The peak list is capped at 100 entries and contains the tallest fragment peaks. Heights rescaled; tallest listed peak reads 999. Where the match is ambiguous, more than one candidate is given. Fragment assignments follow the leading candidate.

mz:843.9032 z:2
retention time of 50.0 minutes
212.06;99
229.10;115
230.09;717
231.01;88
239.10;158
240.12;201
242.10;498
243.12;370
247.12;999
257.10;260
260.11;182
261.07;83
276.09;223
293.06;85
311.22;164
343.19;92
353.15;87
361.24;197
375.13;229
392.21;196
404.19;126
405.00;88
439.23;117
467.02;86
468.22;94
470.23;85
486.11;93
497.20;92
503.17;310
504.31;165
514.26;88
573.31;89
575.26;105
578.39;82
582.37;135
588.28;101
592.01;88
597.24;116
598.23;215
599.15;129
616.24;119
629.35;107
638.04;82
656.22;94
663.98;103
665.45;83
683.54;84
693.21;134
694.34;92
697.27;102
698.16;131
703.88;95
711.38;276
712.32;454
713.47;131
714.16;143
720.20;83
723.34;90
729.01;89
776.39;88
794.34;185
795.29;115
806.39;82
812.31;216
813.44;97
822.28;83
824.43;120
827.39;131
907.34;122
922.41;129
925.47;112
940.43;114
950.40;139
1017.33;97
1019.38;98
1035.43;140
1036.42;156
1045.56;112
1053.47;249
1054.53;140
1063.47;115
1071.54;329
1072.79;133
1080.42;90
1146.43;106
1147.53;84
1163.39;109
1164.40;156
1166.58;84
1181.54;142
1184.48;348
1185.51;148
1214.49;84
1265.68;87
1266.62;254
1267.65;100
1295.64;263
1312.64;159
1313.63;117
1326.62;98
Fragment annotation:
mz,ion
229.10,b2-H2O
242.10,y2-H2O
247.12,b2
260.11,y2
343.19,y3-H2O
361.24,y3
375.13,b3
486.11,b4-NH3
503.17,b4
575.26,y5
588.28,a5
598.23,b5-H2O
616.24,b5
712.32,y6
713.47,y6 isotope
794.34,y13 2+
827.39,y7
1053.47,y9-H2O
1054.53,y9-H2O isotope
1071.54,y9
1166.58,y10-H2O
1184.48,y10
1185.51,y10 isotope
1312.64,y11
1313.63,y11 isotope
1326.62,b11
Putative peptide: VM(ox)QQIDEDHTLTQL
Chance of being right: 99%
Modifications: oxidation on M2
Monoisotopic mass: 1685.7931 Da
Precursor error: -0.7 ppm
Explained intensity: 37%

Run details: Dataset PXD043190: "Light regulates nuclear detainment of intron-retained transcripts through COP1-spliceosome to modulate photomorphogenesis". Species: Arabidopsis thaliana. Sample conditions: genotype: DCS6 overexpression (YFP tag); treatment: immunoprecipitation bait DCS6 (YFP tag). Enzymatic digestion was performed using trypsin. Note that the data were acquired on Orbitrap Fusion with HCD fragmentation. Fragment masses are of low resolution, good to about 0.5 m/z.